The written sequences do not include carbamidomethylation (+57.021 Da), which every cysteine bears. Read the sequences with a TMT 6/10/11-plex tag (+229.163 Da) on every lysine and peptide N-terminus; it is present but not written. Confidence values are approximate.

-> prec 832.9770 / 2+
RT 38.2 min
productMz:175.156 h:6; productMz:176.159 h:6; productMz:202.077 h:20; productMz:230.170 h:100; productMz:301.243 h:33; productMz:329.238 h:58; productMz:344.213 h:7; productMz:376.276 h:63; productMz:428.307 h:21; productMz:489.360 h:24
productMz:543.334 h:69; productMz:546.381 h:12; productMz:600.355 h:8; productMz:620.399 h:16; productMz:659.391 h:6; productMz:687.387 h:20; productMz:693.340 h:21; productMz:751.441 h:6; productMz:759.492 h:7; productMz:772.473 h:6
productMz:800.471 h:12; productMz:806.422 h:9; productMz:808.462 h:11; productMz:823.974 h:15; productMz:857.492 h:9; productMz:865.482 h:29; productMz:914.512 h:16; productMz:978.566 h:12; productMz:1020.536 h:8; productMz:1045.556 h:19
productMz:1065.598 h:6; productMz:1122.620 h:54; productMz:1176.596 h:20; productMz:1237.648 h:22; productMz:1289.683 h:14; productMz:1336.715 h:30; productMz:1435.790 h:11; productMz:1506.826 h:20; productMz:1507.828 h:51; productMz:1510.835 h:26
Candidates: {"VVDGSLGGMMLK": "almost certain"}
Chemical formula: C67[13C]8H131N15[15N]2O20S2 | Theoretical neutral mass: 1663.9407 Da | Explained intensity: 77% | Bond coverage: 11 of 11 | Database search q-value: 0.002 | Residues the ladder does not order: none
Assigned peaks: 230.170: cleaved tag; 543.334: b3; 376.276: y1; 329.238: b1; 1122.620: y9; 301.243: a1; 1336.715: y11; 865.482: y6; 489.360: y2; 1237.648: y10; 428.307: b2; 687.387: b5; 1176.596: b10; 1045.556: b9; 620.399: y3; 914.512: b8; 823.974: prec-H2O++; 1289.683: b11; 978.566: y7; 800.471: b6; 808.462: y5; 857.492: b7; 600.355: b4; 659.391: a5; 751.441: y4; 1065.598: y8; 772.473: a6

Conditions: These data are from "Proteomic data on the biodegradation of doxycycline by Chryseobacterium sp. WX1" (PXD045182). Sample origin: Chryseobacterium sp. P567. Experimental condition: strain: WX1; material: cells; time: 24 h; medium: doxycycline degradation medium. Digestion was done with trypsin. MS/MS on Orbitrap Exploris 480, fragmentation by HCD.